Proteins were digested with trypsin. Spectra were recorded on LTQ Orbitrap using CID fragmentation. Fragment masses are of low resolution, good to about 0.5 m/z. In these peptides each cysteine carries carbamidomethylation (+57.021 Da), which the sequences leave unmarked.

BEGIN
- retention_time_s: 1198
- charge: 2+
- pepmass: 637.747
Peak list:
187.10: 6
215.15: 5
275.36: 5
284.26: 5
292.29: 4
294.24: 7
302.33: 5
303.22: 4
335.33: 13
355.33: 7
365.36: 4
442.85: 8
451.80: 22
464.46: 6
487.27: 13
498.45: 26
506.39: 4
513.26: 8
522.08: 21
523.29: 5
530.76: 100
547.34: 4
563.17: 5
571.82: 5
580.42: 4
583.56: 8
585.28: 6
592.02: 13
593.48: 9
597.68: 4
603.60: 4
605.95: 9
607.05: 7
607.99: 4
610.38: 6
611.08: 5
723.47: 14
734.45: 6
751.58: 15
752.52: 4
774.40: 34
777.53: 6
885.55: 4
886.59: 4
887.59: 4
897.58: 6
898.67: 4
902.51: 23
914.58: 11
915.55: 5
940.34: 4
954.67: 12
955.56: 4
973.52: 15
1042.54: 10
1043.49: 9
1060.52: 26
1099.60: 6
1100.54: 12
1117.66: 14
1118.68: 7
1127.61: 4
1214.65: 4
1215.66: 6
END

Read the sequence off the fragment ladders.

At charge 2+, a precursor m/z of 637.747 gives a neutral mass of 1273.479 Da.

y series, read from the C-terminus, starting from water plus a proton (19.018):
y2 335.33: +316.31 = a gap (could be C(+57.02) + R, in either order)
y3 498.45: +163.12 = Y
y5 774.40: +275.95 = a gap (could be E + F, or E + M(+15.99), or L/I + Y, in either order)
y6 902.51: +128.11 = K/Q
y7 973.52: +71.01 = A
y8 1060.52: +87.00 = S
Last y ion to whole peptide (MH+): 213.97 = a gap (could be D + V, or L/I + T, in either order)

b series read N-terminus first; origin at a proton (1.007):
b2 215.15: +214.14 = a gap (could be D + V, or L/I + T, in either order)
b3 302.33: +87.18 = S
b? 777.53: +475.20 = residues left unassigned
b? 1100.54: +323.01 = a gap (could be C(+57.02) + Y, or H + W, in either order)
The gap from the last b ion to the whole peptide (MH+, less water) is 155.94, which corresponds to R

Between the cleavages of b 1100.54 and y 335.33, by the precursor mass: 160.38 = C(+57.02)

Together the steps give {214.14}SA(K/Q){275.95}YCR, with each open stretch written as its mass.

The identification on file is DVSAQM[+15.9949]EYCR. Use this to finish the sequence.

214.14 Da is DV, whose residues add up to 214.095.
275.95 Da is M[+15.9949]E, whose residues add up to 276.078.
Peptide mass: 1273.507 Da (calculated).

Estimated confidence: 99%
Peaks accounted for: 215.15 b2, 284.26 b3-H2O, 302.33 b3, 335.33 y2, 355.33 b4-H2O, 442.85 y6-H2O 2+, 451.80 y6 2+, 487.27 y7 2+, 498.45 y3, 522.08 y8-H2O 2+, 530.76 y8 2+, 580.42 y9 2+, 610.38 y4-NH3, 774.40 y5, 777.53 b7, 902.51 y6, 973.52 y7, 1042.54 y8-H2O, 1060.52 y8, 1100.54 b9